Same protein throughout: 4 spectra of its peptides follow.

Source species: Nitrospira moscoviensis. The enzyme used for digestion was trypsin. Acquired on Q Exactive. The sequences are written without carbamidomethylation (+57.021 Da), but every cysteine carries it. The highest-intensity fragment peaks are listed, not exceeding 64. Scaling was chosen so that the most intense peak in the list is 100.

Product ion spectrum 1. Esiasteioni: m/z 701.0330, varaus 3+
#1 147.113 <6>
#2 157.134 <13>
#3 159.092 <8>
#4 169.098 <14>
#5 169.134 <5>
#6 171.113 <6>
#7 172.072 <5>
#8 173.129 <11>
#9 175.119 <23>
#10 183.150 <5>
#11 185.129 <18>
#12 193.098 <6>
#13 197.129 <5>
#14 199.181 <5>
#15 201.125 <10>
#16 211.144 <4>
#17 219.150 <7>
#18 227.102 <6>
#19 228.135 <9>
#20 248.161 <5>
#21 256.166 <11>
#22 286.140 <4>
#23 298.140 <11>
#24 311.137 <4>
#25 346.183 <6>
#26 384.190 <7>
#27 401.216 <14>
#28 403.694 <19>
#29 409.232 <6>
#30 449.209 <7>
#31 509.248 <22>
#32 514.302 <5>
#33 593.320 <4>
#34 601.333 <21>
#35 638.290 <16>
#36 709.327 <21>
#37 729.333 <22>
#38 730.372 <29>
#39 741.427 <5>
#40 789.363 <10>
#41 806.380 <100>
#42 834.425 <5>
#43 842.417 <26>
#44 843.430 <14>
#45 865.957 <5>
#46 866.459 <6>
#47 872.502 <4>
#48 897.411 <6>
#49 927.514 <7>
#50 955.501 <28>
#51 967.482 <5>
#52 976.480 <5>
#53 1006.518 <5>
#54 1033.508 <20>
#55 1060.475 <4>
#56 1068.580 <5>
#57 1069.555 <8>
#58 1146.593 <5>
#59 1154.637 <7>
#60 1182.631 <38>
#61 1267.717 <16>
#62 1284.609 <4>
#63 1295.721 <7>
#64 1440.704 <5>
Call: AWERADILLGGLPAEYGNR (high)
Peak annotations: 159.092 [Imm-W], 169.098 [internal PA], 171.113 [internal LG], 172.072 [internal GN], 175.119 [y1], 183.150 [internal LP-CO], 211.144 [internal LP], 228.135 [internal LGG], 298.140 [internal PAE], 311.137 [y5-NH3 2+], 346.183 [y3], 403.694 [y7 2+], 509.248 [y4], 638.290 [y5], 709.327 [y6], 729.333 [b6], 806.380 [y7], 842.417 [b7], 955.501 [b8], 976.480 [y9], 1006.518 [y18-H2O 2+], 1033.508 [y10], 1068.580 [b9], 1146.593 [y11], 1154.637 [a11], 1182.631 [b11], 1267.717 [a12], 1295.721 [b12]
Probably mixed in: ISPEVHGVYDYIESLPER, charge 3, m/z 701.69; its peaks: 201.125 [b2], 401.216 [y3], 514.302 [y4], 601.333 [y5], 730.372 [y6], 1284.609 [y10], 1440.704 [y12]

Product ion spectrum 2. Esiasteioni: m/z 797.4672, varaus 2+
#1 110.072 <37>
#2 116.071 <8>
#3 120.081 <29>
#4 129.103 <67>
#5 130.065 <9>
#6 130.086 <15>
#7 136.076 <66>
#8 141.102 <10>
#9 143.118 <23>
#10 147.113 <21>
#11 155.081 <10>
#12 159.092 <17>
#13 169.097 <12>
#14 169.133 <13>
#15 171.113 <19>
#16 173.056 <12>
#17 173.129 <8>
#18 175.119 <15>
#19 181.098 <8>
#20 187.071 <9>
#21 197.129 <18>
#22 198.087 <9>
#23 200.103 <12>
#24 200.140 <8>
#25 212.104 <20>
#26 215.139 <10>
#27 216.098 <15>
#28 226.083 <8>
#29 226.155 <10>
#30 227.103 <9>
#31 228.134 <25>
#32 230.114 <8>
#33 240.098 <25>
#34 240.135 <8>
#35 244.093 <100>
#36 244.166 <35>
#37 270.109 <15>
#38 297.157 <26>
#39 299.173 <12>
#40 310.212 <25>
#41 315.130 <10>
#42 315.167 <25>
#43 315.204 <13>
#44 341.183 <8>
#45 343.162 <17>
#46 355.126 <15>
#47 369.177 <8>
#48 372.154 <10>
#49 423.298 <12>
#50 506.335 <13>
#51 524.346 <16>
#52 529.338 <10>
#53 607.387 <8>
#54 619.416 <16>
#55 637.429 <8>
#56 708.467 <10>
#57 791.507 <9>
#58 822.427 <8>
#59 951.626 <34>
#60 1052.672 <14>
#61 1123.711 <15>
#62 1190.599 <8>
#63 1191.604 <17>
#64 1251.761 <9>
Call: GDAVQATPVILTLAPK (high)
Peak annotations: 129.103 [y1-H2O], 130.086 [y1-NH3], 147.113 [y1], 173.056 [b2], 216.098 [a3], 226.083 [b3-H2O], 226.155 [y2-H2O], 244.093 [b3], 244.166 [y2], 299.173 [internal AVQ], 310.212 [internal PVI], 315.167 [a4], 315.204 [y3], 343.162 [b4], 423.298 [internal PVIL], 524.346 [internal PVILT], 529.338 [y5], 637.429 [internal PVILTL], 951.626 [y9], 1052.672 [y10], 1123.711 [y11], 1251.761 [y12]

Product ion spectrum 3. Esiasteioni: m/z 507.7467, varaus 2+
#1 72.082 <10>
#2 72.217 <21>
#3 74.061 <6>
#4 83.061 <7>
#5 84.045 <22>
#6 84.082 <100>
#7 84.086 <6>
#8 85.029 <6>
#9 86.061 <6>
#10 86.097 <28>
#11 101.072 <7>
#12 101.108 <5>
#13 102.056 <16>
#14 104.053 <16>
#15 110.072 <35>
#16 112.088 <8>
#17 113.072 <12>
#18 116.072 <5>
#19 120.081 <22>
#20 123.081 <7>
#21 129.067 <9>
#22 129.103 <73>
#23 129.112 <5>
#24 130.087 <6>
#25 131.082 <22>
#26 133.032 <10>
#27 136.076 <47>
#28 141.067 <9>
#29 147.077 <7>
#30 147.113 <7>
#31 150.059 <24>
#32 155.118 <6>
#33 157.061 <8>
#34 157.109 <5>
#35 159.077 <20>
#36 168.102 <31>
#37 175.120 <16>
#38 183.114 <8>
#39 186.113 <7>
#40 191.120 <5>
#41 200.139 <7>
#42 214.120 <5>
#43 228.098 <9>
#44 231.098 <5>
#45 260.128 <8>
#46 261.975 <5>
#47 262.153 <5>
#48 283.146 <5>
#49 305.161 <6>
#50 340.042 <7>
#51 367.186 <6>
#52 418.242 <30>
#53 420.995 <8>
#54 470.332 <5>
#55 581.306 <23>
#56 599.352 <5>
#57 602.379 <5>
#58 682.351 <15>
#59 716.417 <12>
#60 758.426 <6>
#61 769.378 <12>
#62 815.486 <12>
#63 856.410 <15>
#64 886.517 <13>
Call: ASSSTYGVSR (high)
Peak annotations: 72.082 [Imm-V], 74.061 [Imm-T], 112.088 [Imm-R-NH3], 131.082 [a2], 136.076 [Imm-Y], 141.067 [b2-H2O], 157.109 [y1-H2O], 159.077 [b2], 175.120 [y1], 228.098 [b3-H2O], 262.153 [y2], 418.242 [y4], 581.306 [y5], 682.351 [y6], 769.378 [y7], 856.410 [y8]

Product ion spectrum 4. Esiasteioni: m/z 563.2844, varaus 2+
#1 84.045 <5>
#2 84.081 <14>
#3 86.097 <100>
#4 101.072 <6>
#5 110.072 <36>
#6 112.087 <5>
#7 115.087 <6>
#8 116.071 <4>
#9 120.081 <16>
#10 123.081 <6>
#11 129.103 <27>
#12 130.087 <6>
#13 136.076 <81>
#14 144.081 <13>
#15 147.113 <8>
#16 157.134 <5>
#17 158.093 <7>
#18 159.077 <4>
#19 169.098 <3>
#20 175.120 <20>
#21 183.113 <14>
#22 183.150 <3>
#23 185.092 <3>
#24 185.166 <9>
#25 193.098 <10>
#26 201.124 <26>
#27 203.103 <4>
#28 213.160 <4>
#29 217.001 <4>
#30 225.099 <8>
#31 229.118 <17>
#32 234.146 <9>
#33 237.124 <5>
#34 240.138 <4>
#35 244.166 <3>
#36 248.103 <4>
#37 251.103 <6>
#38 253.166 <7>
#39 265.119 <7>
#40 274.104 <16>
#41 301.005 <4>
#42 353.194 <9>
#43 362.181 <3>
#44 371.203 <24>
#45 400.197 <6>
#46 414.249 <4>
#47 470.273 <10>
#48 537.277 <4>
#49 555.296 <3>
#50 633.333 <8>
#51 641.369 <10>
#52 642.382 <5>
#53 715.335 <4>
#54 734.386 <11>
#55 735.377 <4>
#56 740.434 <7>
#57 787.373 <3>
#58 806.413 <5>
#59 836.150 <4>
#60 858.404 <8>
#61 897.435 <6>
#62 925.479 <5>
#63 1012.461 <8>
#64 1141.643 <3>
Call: LDYTYVHSK (high)
Peak annotations: 84.081 [Imm-K-NH3], 86.097 [Imm-L/I], 110.072 [Imm-H], 129.103 [y1-H2O], 130.087 [y1-NH3], 136.076 [Imm-Y], 147.113 [y1], 201.124 [a2], 225.099 [internal HS], 229.118 [b2], 234.146 [y2], 237.124 [internal YT-CO], 265.119 [internal YT], 353.194 [y3-H2O], 371.203 [y3], 400.197 [internal YVH], 470.273 [y4], 633.333 [y5], 734.386 [y6], 897.435 [y7], 1012.461 [y8]

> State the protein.
Putative TonB-dependent siderophore receptor (NITMOv2_3447, A0A0K2GG49).

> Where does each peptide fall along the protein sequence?
GDAVQATPVILTLAPK (107-122), ASSSTYGVSR (140-149), AWERADILLGGLPAEYGNR (215-233), LDYTYVHSK (442-450).

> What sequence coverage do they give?
54 of 807 amino acid residues (7%).